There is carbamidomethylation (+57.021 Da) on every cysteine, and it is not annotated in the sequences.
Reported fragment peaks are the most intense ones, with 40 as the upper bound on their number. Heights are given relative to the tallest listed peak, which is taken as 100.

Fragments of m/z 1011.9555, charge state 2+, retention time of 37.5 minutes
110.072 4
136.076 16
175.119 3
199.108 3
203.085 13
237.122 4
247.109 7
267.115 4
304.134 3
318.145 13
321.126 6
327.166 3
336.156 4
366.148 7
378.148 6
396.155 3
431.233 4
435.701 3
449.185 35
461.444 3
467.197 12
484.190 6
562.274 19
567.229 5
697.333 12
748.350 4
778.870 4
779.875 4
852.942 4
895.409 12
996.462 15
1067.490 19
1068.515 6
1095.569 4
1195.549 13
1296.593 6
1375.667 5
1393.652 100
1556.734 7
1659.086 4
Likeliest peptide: MAYTYPTGAATFADMQQR, probability 99%
PTMs: none
Theoretical neutral mass: 2021.8975 Da
Mass error: -0.5 ppm
Bonds covered: 13 of 17
Source protein: Zinc finger E-box-binding homeobox 2 (ZEB2, O60315)
Organism: Homo sapiens
Precursor neutral mass: 2021.896 Da
Stretches of unproven order: M1-A2, G8-A9, A13-D14
Annotated peaks:
110.072 4 ?
136.076 16 immonium Y
175.119 3 y1
199.108 3 internal-PT
203.085 13 b2
237.122 4 ?
247.109 7 ?
267.115 4 ?
304.134 3 ?
318.145 13 internal-AYT-H2O
321.126 6 ?
327.166 3 internal-PTGA
336.156 4 internal-AYT
366.148 7 b3
378.148 6 ?
396.155 3 ?
431.233 4 y3
435.701 3 ?
449.185 35 b4-H2O
461.444 3 ?
467.197 12 b4
484.190 6 ?
562.274 19 y4
567.229 5 ?
697.333 12 y13^2+
748.350 4 y6
778.870 4 y14^2+
779.875 4 ?
852.942 4 ?
895.409 12 y7
996.462 15 y8
1067.490 19 y9
1068.515 6 ?
1095.569 4 ?
1195.549 13 y11
1296.593 6 y12
1375.667 5 y13-H2O
1393.652 100 y13
1556.734 7 y14
1659.086 4 ?

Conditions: Material from Homo sapiens was analysed. The peptide ions were fragmented by HCD.